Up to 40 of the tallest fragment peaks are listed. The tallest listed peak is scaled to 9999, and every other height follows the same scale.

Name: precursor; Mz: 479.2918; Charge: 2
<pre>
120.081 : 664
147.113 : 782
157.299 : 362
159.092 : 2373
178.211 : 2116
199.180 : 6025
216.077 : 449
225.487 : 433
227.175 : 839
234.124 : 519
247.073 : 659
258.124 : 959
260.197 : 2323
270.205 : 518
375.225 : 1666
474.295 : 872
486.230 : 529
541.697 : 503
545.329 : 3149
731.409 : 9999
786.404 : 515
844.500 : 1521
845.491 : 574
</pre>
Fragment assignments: {"147.11": "y1", "260.20": "y2", "375.23": "y3", "474.30": "y4", "545.33": "y5", "731.41": "y6", "844.50": "y7", "227.18": "b2", "199.18": "a2", "258.12": "WA internal", "159.09": "W immonium"}
Assignment: ILWAVDLK, 99%
Modified residues: none
Calculated mass: 956.5695 Da
Matched intensity: 80%
Backbone bonds with an ion: 7 of 7
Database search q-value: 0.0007

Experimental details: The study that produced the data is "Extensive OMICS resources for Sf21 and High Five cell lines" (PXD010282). The study covers Spodoptera frugiperda and Trichoplusia ni. Conditions of this sample: strain: High Five; material: cells; extract: tryptic peptides, high pH reversed-phase prefractionated; method: MaxQuant Andromeda peak list, HCD FTMS. Proteins were subjected to digestion with trypsin. The software merged each recognised isotope cluster into one peak at charge 1.